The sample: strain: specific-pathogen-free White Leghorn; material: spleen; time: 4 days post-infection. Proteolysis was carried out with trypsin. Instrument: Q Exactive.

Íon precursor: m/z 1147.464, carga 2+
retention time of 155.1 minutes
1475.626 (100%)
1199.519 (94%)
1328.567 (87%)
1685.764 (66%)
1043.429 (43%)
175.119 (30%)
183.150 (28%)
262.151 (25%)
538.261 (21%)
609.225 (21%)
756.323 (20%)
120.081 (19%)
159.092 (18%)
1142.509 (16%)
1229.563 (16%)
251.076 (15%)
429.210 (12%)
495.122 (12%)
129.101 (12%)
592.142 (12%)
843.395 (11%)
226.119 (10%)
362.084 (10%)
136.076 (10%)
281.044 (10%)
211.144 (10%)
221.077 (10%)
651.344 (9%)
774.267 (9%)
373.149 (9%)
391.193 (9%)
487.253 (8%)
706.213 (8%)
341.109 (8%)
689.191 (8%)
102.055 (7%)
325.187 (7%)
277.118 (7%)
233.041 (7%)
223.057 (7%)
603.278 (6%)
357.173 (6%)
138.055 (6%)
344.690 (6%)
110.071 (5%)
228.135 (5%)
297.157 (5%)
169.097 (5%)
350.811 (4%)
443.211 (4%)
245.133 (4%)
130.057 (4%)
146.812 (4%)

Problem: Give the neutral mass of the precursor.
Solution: 2292.913 Da, from (m/z − 1.00728) × 2.

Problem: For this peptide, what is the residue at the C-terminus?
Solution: Arginine, written R.

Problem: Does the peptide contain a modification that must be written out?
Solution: Yes, as follows: methylthio (MMTS) blocking on C1 and methylthio (MMTS) blocking on C13.

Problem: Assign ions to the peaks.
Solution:
mz,ion
175.12,y(1)
262.15,y(2)
391.19,y(3)
538.26,y(4)
651.34,y(5)
1043.43,y(8)
1199.52,y(10)
1328.57,y(11)
1475.63,y(12)
1685.76,y(14)
843.40,y(14)^2
495.12,b(4)
706.21,b(6)
233.04,b(2)-18
362.08,b(3)-18
592.14,b(5)-17
689.19,b(6)-17
223.06,a(2)
183.15,internal-PI-28
211.14,internal-PI
277.12,internal-FE
325.19,internal-NPI
487.25,internal-PIFE
102.06,immonium E
120.08,immonium F

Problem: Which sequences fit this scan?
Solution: C(+45.99)TEDNPIFEGVNC(+45.99)EIFESR
Assignment confidence: 99%